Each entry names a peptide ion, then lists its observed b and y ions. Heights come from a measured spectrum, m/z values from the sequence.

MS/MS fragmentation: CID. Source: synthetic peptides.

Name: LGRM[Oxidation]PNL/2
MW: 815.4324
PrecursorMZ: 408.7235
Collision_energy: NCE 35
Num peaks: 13
132.102 3 y1
171.113 3 b2
246.145 1 y2
286.155 4 b5²⁺
327.214 5 b3
343.198 100 y3
352.181 36 y6²⁺
474.249 55 b4
490.233 3 y4
571.302 3 b5
646.334 8 y5
685.345 11 b6
703.356 20 y6

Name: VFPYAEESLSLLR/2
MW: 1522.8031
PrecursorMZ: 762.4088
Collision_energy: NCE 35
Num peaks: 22
288.203 2 y2
401.287 4 y3
473.764 1 y8²⁺
488.319 5 y4
578.297 3 b5
590.814 2 y10²⁺
601.403 2 y5
639.340 100 y11²⁺
688.435 4 y6
707.340 4 b6
712.875 3 y12²⁺
817.478 3 y7
836.383 3 b7
923.415 2 b8
946.520 5 y8
1017.557 4 y9
1036.499 4 b9
1123.531 2 b10
1180.621 1 y10
1236.615 1 b11
1277.674 9 y11
1349.699 3 b12

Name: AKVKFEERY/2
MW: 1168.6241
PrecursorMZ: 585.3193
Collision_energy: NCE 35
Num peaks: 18
182.081 2 y1
200.139 20 b2
299.208 24 b3
338.182 15 y2
427.303 14 b4
436.219 10 y6²⁺
467.225 45 y3
485.753 31 y7²⁺
494.782 41 b8²⁺
549.801 14 y8²⁺
574.371 4 b5
596.267 19 y4
703.414 19 b6
743.336 100 y5
832.456 8 b7
871.431 73 y6
970.499 60 y7
988.557 1 b8

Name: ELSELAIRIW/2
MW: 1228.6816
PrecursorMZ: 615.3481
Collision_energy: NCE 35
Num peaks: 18
205.097 44 y1
243.134 37 b2
318.181 29 y2
330.166 3 b3
450.769 3 y7²⁺
456.761 36 b8²⁺
459.209 3 b4
474.282 44 y3
494.285 17 y8²⁺
513.303 36 b9²⁺
550.827 14 y9²⁺
572.293 17 b5
587.366 64 y4
658.404 34 y5
756.414 22 b7
912.515 58 b8
987.562 32 y8
1025.599 100 b9